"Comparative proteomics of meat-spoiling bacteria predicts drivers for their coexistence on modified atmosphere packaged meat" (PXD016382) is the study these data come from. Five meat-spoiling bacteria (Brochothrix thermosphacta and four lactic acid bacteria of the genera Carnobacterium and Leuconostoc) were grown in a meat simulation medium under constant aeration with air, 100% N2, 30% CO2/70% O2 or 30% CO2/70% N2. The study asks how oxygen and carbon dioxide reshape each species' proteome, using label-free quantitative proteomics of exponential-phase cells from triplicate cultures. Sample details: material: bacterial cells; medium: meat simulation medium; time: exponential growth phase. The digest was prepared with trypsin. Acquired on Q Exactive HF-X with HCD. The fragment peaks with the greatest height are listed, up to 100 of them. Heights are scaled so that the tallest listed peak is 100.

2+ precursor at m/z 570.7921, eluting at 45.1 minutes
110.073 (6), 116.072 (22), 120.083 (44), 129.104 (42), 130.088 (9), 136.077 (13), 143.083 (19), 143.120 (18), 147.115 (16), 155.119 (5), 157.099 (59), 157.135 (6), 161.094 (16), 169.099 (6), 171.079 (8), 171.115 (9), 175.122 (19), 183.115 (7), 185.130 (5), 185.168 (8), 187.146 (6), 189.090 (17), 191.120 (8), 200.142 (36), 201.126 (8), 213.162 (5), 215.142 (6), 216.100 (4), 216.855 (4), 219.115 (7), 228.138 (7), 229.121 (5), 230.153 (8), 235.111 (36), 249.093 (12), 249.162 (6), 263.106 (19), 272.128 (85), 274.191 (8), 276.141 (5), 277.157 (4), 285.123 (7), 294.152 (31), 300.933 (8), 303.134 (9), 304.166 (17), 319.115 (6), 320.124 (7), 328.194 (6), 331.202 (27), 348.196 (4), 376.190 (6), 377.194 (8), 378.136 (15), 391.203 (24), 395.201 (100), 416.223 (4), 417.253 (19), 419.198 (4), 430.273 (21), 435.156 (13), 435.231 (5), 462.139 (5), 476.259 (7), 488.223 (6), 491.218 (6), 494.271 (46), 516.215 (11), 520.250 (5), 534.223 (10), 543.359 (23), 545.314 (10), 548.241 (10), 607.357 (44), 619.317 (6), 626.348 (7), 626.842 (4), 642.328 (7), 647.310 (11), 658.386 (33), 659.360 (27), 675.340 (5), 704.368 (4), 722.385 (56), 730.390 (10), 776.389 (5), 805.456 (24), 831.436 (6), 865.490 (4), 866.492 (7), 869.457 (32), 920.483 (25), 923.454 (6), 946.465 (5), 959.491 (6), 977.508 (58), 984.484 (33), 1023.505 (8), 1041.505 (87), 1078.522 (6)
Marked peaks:
m/z 120.083: imm. F
m/z 129.104: a2
m/z 130.088: y1-NH3
m/z 147.115: y1
m/z 157.099: b2
m/z 183.115: internal-VT-H2O
m/z 185.168: internal-LV-CO
m/z 201.126: internal-VT
m/z 213.162: internal-LV
m/z 229.121: internal-DL
m/z 230.153: y2-CH4SO
m/z 235.111: internal-DF-CO
m/z 249.093: internal-TM[+15.9949]
m/z 263.106: internal-DF
m/z 272.128: b3
m/z 276.141: y2-H2O
m/z 294.152: y2
m/z 331.202: y3-CH4SO
m/z 376.190: internal-FDL
m/z 377.194: y3-H2O
m/z 378.136: internal-DFD
m/z 391.203: a4
m/z 395.201: y3
m/z 419.198: b4
m/z 430.273: y4-CH4SO
m/z 435.156: internal-GDFD
m/z 435.231: y7++
m/z 476.259: y4-H2O
m/z 491.218: internal-DFDL
m/z 494.271: y4
m/z 516.215: b5-H2O
m/z 534.223: b5
m/z 543.359: y5-CH4SO
m/z 607.357: y5
m/z 619.317: a6
m/z 647.310: b6
m/z 658.386: y6-CH4SO
m/z 704.368: y6-H2O
m/z 722.385: y6
m/z 805.456: y7-CH4SO
m/z 869.457: y7
m/z 920.483: y8-CH4SO
m/z 977.508: y9-CH4SO
m/z 984.484: y8
m/z 1041.505: y9
Peptide: VGDFDLVTM[+15.9949]K
Est. probability: 99%
Elemental formula: C50H81N11O17S; Precursor mass error: +14.4 ppm; Precursor neutral mass: 1139.570 Da; Order not fixed by the main ion series: none